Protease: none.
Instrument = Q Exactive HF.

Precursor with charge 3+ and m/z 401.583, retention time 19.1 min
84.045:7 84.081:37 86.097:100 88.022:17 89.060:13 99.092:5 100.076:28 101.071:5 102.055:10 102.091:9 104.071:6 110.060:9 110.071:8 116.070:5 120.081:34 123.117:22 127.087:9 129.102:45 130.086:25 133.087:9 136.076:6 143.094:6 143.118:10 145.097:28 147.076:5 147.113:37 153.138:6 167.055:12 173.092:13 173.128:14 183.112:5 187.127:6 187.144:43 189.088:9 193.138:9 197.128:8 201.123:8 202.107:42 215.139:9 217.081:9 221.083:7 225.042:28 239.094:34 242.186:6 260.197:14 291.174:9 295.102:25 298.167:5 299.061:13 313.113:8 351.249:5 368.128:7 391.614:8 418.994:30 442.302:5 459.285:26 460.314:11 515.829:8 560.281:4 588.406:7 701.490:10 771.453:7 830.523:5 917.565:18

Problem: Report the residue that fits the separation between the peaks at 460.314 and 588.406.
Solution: The gap is 128.092, which matches lysine (K), residue mass 128.095.

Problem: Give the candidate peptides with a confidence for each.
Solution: ATLSELKTVLK
Reliability: near certain, 99%
Other possibilities: none

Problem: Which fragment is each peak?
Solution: 84.045: immonium E-18, 84.081: immonium K-17, 86.097: immonium L/I, 102.055: immonium E, 129.102: y1-18, 130.086: y1-17, 145.097: a2, 147.113: y1, 173.092: b2, 242.186: y2-18, 260.197: y2, 351.249: y6^2, 442.302: y4-18, 459.285: y8^2, 460.314: y4, 515.829: y9^2, 588.406: y5, 701.490: y6, 917.565: y8

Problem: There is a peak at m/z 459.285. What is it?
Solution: The m/z 459.285 peak is y8^2, meaning the last 8 residues (SELKTVLK), charge 2+.